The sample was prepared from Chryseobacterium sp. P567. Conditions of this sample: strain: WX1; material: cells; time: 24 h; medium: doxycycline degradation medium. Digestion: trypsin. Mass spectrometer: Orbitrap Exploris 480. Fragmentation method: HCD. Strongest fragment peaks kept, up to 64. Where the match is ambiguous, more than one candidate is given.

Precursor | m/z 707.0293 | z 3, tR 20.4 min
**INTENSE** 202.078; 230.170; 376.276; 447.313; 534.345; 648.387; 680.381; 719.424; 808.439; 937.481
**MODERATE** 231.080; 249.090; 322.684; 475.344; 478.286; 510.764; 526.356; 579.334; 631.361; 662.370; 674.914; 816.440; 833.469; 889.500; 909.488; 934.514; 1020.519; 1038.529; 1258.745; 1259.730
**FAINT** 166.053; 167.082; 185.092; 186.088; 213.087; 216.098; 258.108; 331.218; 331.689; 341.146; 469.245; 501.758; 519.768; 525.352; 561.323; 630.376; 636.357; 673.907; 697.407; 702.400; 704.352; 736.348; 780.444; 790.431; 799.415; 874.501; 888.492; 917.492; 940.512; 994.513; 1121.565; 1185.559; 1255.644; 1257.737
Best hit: [+229.1629]-TFTTQETM[+15.9949]TNANSAK[+229.1629]
Reliability: 0.99
PTMs: a TMT 6/10/11-plex tag on the N-terminus, oxidation on M8 and a TMT 6/10/11-plex tag on K15 | Molecular formula: C83[13C]8H149N21[15N]2O32S | Precursor error: -0.4 ppm | Share of listed intensity explained: 69% | Bond coverage: 14 of 14 | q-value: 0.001 | Residues the ladder does not order: none
Interpreted peaks:
y1: 376.276
y2: 447.313
y3: 534.345
y4: 648.387
y5: 719.424
y6: 833.469
y7: 934.514
b1: 331.218
b2: 478.286
b3: 579.334
b4: 680.381
b5: 808.439
b6: 937.481
b7: 1038.529
b8: 1185.559
y4-H2O: 630.376
y4-NH3: 631.361
y5-NH3: 702.400
y6-NH3: 816.440
y7-NH3: 917.492
b3-H2O: 561.323
b4-H2O: 662.370
b5-H2O: 790.431
b7-H2O: 1020.519
b8-CH4SO: 1121.565
a5: 780.444
a6: 909.488
NA internal: 186.088
TN internal: 216.098
TM[+15.9949]-H2O internal: 231.080
TM[+15.9949] internal: 249.090
QE internal: 258.108
cleaved tag: 230.170